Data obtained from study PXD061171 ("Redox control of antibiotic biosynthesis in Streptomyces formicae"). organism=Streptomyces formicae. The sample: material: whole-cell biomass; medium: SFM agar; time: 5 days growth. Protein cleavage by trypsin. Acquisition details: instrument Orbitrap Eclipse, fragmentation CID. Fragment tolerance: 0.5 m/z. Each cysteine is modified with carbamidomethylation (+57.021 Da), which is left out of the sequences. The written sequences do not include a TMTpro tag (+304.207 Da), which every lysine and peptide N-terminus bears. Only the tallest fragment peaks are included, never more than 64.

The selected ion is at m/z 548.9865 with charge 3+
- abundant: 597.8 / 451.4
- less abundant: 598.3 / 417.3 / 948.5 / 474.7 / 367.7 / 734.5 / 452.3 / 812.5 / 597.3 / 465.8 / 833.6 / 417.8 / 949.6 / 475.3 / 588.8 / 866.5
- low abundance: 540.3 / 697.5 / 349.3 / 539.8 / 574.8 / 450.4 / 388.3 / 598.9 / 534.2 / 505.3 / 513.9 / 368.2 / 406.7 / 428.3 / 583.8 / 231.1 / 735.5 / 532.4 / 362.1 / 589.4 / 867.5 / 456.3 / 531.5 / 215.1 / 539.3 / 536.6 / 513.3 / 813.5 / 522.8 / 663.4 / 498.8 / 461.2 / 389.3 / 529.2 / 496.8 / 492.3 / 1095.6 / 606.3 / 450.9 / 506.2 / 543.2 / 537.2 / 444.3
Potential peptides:
1. AETGAVDFVK [confident, 99%]
Mods: only the fixed ones | Calculated mass: 1643.9380 Da | Precursor error: -0.2 ppm | Matched intensity: 73% | Cleavages seen: 6 of 9 | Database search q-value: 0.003 | Source protein: Outer membrane stress sensor protease DegS (KY5_2774, A0A291Q840) | Observed mass: 1643.938 Da | Order not fixed by the main ion series: A1-E2, T3-A5
Peak assignments:
- y1, 451.4
- y3, 697.5
- y3 2+, 349.3
- y4, 812.5
- b2, 505.3
- b5, 734.5
- b5 2+, 367.7
- b6, 833.6
- b6 2+, 417.3
- b7, 948.5
- b7 2+, 474.7
- b8, 1095.6
- b9 2+, 597.8
- y2-H2O, 532.4
- b7-H2O 2+, 465.8
- b9-H2O 2+, 588.8
- y1 isotope, 452.3
- b2 isotope, 506.2
- b5 isotope, 735.5
- y4 isotope, 813.5
- b7 isotope, 949.6